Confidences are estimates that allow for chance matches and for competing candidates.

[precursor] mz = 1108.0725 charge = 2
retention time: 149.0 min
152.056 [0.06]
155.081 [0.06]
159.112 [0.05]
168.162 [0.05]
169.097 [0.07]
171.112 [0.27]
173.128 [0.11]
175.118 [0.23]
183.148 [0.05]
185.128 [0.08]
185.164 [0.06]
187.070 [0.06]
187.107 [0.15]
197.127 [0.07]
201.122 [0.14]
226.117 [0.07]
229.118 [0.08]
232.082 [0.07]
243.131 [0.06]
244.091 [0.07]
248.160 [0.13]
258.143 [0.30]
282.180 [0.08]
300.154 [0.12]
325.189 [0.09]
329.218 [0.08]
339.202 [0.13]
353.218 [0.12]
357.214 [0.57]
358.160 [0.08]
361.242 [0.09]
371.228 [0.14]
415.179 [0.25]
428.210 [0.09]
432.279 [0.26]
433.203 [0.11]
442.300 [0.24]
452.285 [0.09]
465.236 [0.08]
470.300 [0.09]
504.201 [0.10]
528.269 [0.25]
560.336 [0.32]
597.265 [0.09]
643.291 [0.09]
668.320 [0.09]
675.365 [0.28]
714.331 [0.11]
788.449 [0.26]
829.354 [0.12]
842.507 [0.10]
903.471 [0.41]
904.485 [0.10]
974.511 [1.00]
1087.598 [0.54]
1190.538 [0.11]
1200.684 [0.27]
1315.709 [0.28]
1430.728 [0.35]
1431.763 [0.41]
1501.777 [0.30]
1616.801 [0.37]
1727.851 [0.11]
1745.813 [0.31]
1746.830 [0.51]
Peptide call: VSIGIEDADDLIADLDQALTK
Confidence: 99%
Not ruled out: n/a
PTMs: none
Molecular formula: C95H159N23O37
Error: +1.7 ppm
Intensity explained: 77%
Bond coverage: 17 of 20
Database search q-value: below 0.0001
Protein match: O-acetylhomoserine aminocarboxypropyltransferase (SPO1431, Q5LTI3)
Protein positions: 407-427
Organism: Ruegeria pomeroyi
Measured neutral mass: 2214.130 Da
Labelled peaks: 248.160 -> y2 | 361.242 -> y3 | 432.279 -> y4 | 560.336 -> y5 | 675.365 -> y6 | 788.449 -> y7 | 903.471 -> y8 | 974.511 -> y9 | 1087.598 -> y10 | 1200.684 -> y11 | 1315.709 -> y12 | 1430.728 -> y13 | 1501.777 -> y14 | 1616.801 -> y15 | 1745.813 -> y16 | 187.107 -> b2 | 357.214 -> b4 | 470.300 -> b5 | 1727.851 -> y16-18 | 169.097 -> b2-18 | 282.180 -> b3-18 | 339.202 -> b4-18 | 452.285 -> b5-18 | 159.112 -> a2 | 329.218 -> a4 | 442.300 -> a5 | 171.112 -> IG internal | 173.128 -> SI-28 internal | 185.128 -> IA internal | 187.070 -> DA internal | 201.122 -> SI internal | 229.118 -> DL internal | 243.131 -> IE internal | 244.091 -> DQ internal | 258.143 -> SIG internal | 300.154 -> GIE internal | 358.160 -> IED internal | 371.228 -> SIGI internal | 415.179 -> GIED internal | 428.210 -> LDQA internal | 1746.830 -> y16 isotope

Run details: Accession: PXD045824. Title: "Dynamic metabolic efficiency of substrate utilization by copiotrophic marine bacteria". Organisms in this study: Alteromonas macleodii and Ruegeria pomeroyi DSS-3. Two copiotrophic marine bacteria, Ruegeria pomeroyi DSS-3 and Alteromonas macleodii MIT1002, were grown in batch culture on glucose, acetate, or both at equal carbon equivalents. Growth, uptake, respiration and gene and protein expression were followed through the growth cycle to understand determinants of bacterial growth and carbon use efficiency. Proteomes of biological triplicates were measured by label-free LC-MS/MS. Recorded for this sample: strain: DSS-3; material: cells; medium: glucose + acetate. Digestion was done with trypsin. Mass spectrometer: Orbitrap Fusion.